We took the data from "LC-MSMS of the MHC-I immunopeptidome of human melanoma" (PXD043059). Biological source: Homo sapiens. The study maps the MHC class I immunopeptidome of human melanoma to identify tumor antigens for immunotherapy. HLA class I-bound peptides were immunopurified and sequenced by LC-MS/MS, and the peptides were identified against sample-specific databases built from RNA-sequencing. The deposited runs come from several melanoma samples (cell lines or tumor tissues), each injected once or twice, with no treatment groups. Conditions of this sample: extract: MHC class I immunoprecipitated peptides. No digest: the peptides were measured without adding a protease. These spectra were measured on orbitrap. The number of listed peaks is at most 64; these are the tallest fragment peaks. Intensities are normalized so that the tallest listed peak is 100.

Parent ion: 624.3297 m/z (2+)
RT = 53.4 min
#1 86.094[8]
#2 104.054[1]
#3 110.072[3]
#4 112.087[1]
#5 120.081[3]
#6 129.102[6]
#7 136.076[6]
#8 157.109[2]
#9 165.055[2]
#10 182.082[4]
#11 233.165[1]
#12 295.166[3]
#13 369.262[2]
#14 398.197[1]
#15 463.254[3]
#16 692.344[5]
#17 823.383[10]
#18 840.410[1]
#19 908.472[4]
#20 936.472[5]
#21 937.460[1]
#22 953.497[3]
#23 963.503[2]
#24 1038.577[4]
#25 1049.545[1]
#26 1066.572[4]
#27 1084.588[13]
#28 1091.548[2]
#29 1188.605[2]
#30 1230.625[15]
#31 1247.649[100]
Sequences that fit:
1. RQHRMMILY 0.99
PTMs: none
Elemental formula: C54H90N18O12S2
Precursor error: +1.7 ppm
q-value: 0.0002
From protein: U5 small nuclear ribonucleoprotein 200 kDa helicase (SNRNP200, O75643)
Residues: 322-330
Organism: Homo sapiens
Precursor neutral mass: 1246.645 Da
Annotated peaks: 86.094 [imm(L/I)], 104.054 [imm(M)], 110.072 [imm(H)], 112.087 [imm(R-NH3)], 136.076 [imm(Y)], 182.082 [y1], 295.166 [y2], 692.344 [b5-NH3], 823.383 [b6-NH3], 840.410 [b6], 936.472 [b7-NH3], 953.497 [b7], 963.503 [y7], 1038.577 [a8], 1049.545 [b8-NH3], 1066.572 [b8], 1091.548 [y8], 1247.649 [precursor]